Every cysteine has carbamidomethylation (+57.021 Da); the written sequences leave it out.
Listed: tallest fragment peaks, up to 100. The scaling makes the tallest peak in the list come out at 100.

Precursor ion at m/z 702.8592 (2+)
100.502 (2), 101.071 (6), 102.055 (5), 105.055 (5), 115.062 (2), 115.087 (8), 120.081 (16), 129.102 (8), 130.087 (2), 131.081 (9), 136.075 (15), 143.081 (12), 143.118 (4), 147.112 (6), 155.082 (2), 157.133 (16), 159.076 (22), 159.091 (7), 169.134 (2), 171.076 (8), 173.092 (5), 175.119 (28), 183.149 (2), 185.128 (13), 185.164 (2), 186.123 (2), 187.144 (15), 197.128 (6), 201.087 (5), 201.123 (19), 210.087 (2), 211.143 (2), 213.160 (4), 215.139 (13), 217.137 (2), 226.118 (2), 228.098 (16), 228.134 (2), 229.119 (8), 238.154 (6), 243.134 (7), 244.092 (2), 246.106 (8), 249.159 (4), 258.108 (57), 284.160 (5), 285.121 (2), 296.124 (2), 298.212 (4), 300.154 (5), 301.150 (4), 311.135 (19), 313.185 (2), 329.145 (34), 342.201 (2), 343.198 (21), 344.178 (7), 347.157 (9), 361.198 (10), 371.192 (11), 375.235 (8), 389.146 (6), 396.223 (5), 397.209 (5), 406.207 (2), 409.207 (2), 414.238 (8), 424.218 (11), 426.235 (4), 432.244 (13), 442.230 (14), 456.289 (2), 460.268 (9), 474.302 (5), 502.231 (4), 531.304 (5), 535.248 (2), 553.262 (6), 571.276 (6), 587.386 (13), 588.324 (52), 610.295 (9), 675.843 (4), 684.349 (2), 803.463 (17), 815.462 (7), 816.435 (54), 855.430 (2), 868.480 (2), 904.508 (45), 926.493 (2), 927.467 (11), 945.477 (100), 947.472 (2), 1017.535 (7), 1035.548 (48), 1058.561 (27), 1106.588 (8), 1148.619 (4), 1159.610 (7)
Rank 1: TGSTIELDGAVWR
Confidence: secure
Lower-ranked matches: none
Mods: none | Formula: C61H97N17O21 | Calculated monoisotopic mass: 1403.7045 Da | Mass error: -0.5 ppm | Explained intensity: 47% | Cleavages seen: 10 of 12 | Observed mass: 1403.704 Da
Annotated peaks: 175.119: y1, 361.198: y2, 460.268: y3, 531.304: y4, 588.324: y5, 816.435: y7, 945.477: y8, 1058.561: y9, 1159.610: y10, 159.076: b2, 246.106: b3, 347.157: b4, 927.467: y8-H2O, 228.098: b3-H2O, 329.145: b4-H2O, 442.230: b5-H2O, 571.276: b6-H2O, 684.349: b7-H2O, 131.081: a2, 187.144: TI-CO internal, 197.128: TI-H2O internal, 201.123: LD-CO internal, 215.139: TI internal, 228.134: GAV internal, 229.119: LD internal, 243.134: IE internal, 244.092: DGA internal, 102.055: E immonium, 159.091: W immonium

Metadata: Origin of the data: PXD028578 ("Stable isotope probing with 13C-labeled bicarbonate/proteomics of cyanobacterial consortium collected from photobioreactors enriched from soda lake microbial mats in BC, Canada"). The sample analysed here came from Phormidium sp. OSCR. Conditions of this sample: material: cell pellet; treatment: 13C-bicarbonate (2% 13C); setting: stirred photobioreactor, 16:8 h light:dark. Digestion: trypsin. Instrument and fragmentation method: Q Exactive, HCD.